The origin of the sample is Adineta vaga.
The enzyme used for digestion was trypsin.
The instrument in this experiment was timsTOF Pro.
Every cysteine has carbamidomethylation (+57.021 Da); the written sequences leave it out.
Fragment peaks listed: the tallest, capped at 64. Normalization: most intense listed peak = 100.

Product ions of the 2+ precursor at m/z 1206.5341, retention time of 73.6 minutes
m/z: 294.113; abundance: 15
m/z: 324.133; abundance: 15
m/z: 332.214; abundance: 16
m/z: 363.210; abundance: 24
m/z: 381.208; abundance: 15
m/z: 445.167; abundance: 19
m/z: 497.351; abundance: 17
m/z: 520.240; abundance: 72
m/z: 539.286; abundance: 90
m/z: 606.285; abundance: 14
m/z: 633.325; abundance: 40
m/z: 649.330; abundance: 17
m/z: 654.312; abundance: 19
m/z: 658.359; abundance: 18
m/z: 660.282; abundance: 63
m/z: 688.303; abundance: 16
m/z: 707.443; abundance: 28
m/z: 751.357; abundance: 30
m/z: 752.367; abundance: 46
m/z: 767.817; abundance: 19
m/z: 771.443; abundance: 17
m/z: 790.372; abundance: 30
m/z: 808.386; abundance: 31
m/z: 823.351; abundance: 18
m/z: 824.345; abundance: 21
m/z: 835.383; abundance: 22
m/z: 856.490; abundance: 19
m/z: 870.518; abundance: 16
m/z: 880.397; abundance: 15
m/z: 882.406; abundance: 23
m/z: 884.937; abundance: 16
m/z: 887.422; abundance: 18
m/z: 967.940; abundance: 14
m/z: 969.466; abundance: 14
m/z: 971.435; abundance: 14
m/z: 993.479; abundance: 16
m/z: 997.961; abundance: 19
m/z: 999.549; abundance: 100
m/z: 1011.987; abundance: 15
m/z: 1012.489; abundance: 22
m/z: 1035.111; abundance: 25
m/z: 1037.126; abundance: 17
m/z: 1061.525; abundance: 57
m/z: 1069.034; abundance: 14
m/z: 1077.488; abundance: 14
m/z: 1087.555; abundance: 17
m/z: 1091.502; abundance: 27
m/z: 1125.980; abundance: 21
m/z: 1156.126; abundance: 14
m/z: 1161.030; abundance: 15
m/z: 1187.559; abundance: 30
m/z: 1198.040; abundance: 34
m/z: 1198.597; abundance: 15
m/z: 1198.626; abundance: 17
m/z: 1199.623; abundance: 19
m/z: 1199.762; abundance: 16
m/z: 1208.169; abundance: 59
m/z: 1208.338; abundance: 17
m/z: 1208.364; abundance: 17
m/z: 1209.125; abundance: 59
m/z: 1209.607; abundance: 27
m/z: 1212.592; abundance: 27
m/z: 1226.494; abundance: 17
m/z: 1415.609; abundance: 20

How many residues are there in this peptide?
Peptide length = 20 residues.

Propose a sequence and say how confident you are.
ACWELYCLEHGIEPDGTFSK
Posterior probability: 98%

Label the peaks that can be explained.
{"y(5)": 539.286, "b(5)": 660.282, "precursor-NH3^2": 1198.040, "y(11)": 1187.559, "y(7)": 751.357, "y(3)-H2O": 363.210, "y(17)^2": 997.961, "y(6)": 654.312, "b(6)": 823.351, "y(9)": 993.479, "y(8)": 880.397, "y(3)": 381.208}

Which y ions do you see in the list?
y3, y5, y6, y7, y8, y9, y11 and y17.